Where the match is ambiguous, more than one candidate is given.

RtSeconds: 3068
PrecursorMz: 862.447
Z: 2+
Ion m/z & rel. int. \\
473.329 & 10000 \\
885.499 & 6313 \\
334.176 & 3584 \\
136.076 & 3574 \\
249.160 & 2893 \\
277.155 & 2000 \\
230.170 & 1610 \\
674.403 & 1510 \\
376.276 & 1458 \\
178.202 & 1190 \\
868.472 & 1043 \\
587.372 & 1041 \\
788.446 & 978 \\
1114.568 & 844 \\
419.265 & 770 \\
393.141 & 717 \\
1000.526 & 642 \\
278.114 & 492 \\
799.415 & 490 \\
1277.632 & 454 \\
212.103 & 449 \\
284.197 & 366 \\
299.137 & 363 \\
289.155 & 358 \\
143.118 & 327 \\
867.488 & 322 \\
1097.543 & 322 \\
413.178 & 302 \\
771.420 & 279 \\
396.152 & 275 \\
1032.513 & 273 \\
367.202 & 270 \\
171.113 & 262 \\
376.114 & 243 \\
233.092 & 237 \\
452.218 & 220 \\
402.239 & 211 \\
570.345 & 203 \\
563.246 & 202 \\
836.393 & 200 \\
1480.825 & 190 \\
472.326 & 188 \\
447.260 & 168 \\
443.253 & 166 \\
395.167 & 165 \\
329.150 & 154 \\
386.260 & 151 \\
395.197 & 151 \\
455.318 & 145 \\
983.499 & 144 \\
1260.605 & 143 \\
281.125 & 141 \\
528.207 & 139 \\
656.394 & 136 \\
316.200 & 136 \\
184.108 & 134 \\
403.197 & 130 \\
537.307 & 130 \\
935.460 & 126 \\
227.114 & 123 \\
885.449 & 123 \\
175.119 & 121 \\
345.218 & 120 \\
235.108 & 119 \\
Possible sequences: {"YLGLYNDPNSNPK[+229.1629]": 0.99}
Monoisotopic mass: 1722.8780 Da
Explained intensity: 87%
Backbone bonds with an ion: 11 of 12
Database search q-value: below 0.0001
Source protein: Electrogenic aspartate/glutamate antiporter SLC25A12, mitochondrial (Slc25a12, Q8BH59)
Residues: 43-55
Species: Mus musculus
Observed mass: 1722.879 Da
Assignments: {"136.076": "Imm-Y", "143.118": "int. LG-CO", "171.113": "int. LG", "184.108": "int. PN-CO", "212.103": "int. PN", "230.170": "intact tag", "249.160": "a2", "277.155": "b2", "278.114": "int. YN", "281.125": "int. PNS-H2O", "284.197": "int. LGL", "299.137": "int. PNS", "334.176": "b3", "376.276": "y1", "393.141": "int. YND", "413.178": "int. PNSN", "419.265": "a4", "443.253": "y6^2+", "447.260": "b4", "455.318": "y2-H2O", "473.329": "y2", "570.345": "y3-NH3", "587.372": "y3", "656.394": "y4-H2O", "674.403": "y4", "771.420": "y5-NH3", "788.446": "y5", "867.488": "y6-H2O", "868.472": "y6-NH3", "885.499": "y6", "983.499": "y7-NH3", "1000.526": "y7", "1097.543": "y8-NH3", "1114.568": "y8", "1260.605": "y9-NH3", "1277.632": "y9"}

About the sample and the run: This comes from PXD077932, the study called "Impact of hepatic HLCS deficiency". In terms of species, the sample is from Mus musculus. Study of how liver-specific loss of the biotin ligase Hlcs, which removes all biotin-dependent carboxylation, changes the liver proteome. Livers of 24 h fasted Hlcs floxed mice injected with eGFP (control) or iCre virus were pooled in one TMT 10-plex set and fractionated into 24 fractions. The sample: run type: fraction series; material: liver; genotype: Hlcs floxed; time: 24 h fasted; tmt mix: eGFP-injected control and iCre-injected Hlcs liver knockout; fraction: 14. Cleavage enzyme: trypsin. Data were collected with HCD fragmentation on Orbitrap Fusion Lumos.